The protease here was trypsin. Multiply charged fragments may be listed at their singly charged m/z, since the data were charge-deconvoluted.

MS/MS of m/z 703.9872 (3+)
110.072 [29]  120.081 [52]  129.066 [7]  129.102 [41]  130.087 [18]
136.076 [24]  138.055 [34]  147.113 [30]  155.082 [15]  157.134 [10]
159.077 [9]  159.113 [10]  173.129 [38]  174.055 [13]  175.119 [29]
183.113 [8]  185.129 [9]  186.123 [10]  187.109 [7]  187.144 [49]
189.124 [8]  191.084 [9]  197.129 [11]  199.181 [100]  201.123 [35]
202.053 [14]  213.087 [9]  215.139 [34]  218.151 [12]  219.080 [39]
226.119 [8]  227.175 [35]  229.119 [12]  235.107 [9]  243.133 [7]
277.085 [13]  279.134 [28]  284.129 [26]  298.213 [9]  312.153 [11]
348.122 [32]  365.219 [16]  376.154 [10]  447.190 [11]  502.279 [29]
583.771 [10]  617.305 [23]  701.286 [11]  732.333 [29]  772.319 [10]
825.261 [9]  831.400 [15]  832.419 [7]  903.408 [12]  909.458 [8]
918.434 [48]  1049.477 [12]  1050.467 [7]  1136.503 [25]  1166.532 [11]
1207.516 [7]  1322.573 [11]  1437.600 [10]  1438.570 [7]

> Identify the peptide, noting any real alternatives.
IIAM[Oxidation]EVDDASMSVDDHFAK (confident)

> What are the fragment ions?
110.072 (imm(H)) | 120.081 (imm(F)) | 129.102 (y1-H2O) | 130.087 (y1-NH3) | 147.113 (y1) | 157.134 (int(IA-CO)) | 159.077 (int(AS)) | 159.113 (int(SV-CO)) | 183.113 (y3²⁺) | 185.129 (int(IA)) | 187.109 (int(SV)) | 191.084 (int(AM[Oxidation]-CO)) | 199.181 (a2) | 201.123 (y2-NH3) | 218.151 (y2) | 219.080 (int(AM[Oxidation])) | 227.175 (b2) | 229.119 (int(EV)) | 243.133 (y4-NH3²⁺) | 277.085 (int(M[Oxidation]E)) | 298.213 (b3) | 348.122 (int(AM[Oxidation]E)) | 365.219 (y3) | 376.154 (int(M[Oxidation]EV)) | 447.190 (int(AM[Oxidation]EV)) | 502.279 (y4) | 617.305 (y5) | 732.333 (y6) | 831.400 (y7) | 903.408 (b8) | 918.434 (y8) | 1049.477 (y9) | 1050.467 (y9 iso1) | 1136.503 (y10) | 1322.573 (y12) | 1437.600 (y13)

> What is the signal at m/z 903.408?
You are looking at b8 at m/z 903.408, which corresponds to the first 8 residues (IIAMEVDD), charge 1+.

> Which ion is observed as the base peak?
At m/z 199.181 the ion is a2, which denotes the first 2 residues (II), charge 1+, minus CO.